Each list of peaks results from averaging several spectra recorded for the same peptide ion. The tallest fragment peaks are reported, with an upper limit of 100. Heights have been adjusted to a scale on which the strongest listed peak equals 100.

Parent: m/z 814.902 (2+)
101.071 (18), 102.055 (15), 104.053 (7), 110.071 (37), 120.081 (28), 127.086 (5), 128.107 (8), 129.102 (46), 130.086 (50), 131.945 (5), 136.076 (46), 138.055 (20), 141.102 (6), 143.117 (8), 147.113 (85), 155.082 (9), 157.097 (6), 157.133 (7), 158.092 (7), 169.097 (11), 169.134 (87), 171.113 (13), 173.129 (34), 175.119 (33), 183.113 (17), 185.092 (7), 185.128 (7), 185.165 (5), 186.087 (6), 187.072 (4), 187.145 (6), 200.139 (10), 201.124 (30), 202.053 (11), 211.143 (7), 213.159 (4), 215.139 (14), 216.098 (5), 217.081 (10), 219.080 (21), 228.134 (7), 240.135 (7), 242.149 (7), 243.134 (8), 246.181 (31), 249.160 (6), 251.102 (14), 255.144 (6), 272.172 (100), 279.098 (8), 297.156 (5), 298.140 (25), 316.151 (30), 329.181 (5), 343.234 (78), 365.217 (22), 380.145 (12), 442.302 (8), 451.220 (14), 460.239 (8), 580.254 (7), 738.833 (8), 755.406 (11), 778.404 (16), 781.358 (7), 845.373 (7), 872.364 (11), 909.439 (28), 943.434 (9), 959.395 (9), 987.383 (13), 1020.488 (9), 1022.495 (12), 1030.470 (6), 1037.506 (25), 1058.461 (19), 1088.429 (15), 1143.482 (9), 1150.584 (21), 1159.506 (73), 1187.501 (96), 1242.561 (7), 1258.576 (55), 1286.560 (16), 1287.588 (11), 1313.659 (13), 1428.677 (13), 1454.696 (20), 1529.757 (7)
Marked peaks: 147.113: y1+ | 246.181: y2+ | 343.234: y3+ | 442.302: y4+ | 778.404: y7+ | 909.439: y8+ | 1037.506: y9+ | 1150.584: y10+ | 1313.659: y11+ | 1428.677: y12+ | 201.124: b2+ | 316.151: b3+ | 1187.501: b10+ | 1286.560: b11+ | 129.102: y1-H2O+ | 130.086: y1-NH3+ | 1020.488: y9-NH3+ | 183.113: b2-H2O+ | 298.140: b3-H2O+ | 173.129: a2+ | 1159.506: a10+ | 1258.576: a11+ | 158.092: int(GQ-CO) | 186.087: int(GQ) | 217.081: int(TD) | 242.149: int(LQ) | 251.102: int(E(na)V) | 279.098: int(DY) | 380.145: int(TDY) | 101.071: imm Q | 104.053: imm M | 136.076: imm Y
Peptide: VTDYLQMGQEVPVK with a sodium ion in place of a proton (+21.982 Da) (unlocalised)
Certainty: 99%

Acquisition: organism=Escherichia coli. Precursor fragmentation: HCD.